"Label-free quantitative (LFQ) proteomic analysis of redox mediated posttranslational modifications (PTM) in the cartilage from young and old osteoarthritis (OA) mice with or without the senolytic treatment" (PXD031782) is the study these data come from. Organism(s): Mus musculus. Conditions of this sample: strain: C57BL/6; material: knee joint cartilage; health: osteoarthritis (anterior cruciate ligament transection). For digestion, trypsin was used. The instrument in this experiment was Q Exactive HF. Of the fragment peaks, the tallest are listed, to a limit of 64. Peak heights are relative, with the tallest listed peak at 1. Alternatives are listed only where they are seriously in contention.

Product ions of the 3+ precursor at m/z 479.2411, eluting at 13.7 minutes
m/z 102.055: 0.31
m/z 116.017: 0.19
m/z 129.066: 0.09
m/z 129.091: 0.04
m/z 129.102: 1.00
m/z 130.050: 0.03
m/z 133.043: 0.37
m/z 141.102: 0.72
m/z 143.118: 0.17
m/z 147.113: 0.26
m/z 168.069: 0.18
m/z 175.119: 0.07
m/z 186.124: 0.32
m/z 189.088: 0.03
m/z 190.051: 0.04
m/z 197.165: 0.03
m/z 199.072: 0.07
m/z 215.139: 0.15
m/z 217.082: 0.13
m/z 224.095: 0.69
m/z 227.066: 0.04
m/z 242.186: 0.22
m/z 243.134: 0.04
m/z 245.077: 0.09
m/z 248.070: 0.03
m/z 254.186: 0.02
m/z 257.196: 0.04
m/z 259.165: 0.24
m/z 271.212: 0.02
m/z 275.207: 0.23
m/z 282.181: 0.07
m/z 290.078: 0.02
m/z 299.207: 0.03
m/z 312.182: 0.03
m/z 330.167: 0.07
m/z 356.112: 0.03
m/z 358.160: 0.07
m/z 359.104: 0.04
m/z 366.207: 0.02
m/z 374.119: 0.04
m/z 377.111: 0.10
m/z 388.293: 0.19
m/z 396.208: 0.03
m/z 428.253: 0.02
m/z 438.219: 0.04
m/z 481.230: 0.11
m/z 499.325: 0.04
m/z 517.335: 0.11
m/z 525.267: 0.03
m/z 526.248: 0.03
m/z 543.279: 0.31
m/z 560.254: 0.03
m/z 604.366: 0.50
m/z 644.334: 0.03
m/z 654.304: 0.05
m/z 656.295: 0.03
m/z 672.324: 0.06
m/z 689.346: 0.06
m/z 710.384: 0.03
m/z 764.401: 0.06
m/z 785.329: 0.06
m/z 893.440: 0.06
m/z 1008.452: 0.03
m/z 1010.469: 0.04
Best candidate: (cam)-KLEDEC(cam)SELKK - 0.75; something unlisted - 0.25
Observed mass: 1434.701 Da
Peak identities:
y1-H2O 129.102
b2-H2O++ 141.102
y5 604.366
C(cam) immonium 133.043
b1 186.124
E immonium 102.055
b4 543.279
y1 147.113
y2 275.207
y3 388.293
y4 517.335
int EC(cam)S 377.111
int LED 358.160
int SEL 330.167
b2-NH3 282.181
b5 672.324
y7 893.440
y6 764.401
b5-H2O 654.304
y7-H2O++ 438.219
y4-H2O 499.325
y2-H2O 257.196
int EDE 374.119
int EC(cam)S-H2O 359.104
b4-H2O 525.267
y8 1008.452
y9-H2O++ 560.254
b2 299.207
b4-NH3 526.248
int EDE-H2O 356.112
b3 428.253
a2 271.212